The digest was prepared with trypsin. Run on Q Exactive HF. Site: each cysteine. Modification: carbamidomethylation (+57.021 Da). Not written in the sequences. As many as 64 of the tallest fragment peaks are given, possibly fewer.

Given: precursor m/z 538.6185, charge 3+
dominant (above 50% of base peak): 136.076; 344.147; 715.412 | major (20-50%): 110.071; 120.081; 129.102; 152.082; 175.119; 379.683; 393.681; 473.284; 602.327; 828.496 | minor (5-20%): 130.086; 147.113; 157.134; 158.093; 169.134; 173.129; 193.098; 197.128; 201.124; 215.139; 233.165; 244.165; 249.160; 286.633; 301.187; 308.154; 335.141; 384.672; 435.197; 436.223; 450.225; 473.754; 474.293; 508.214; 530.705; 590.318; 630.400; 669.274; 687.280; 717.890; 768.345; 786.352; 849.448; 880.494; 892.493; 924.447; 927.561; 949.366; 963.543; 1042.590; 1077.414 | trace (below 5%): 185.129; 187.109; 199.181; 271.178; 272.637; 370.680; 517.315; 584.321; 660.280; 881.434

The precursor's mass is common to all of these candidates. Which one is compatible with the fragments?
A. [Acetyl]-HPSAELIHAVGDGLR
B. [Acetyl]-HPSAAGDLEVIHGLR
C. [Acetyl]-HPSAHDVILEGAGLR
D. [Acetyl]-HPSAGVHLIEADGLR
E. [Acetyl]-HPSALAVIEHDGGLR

C

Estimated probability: 85%
Matched peaks: b6^2 344.147, y7 715.412, b7^2 393.681, y6 602.327, a1 152.082, y5 473.284, H immonium 110.071, y1 175.119, y8 828.496, b6-18 669.274, b5^2 286.633, b6-18^2 335.141, b7-18 768.345, y9 927.561, int PSAHD 508.214, y10 1042.590, b8^2 450.225, b6 687.280, y1-17 158.093, b7 786.352, b4 435.197, y14^2 717.890, b7-18^2 384.672, y6-18 584.321, b8-18 881.434, y2-17 271.178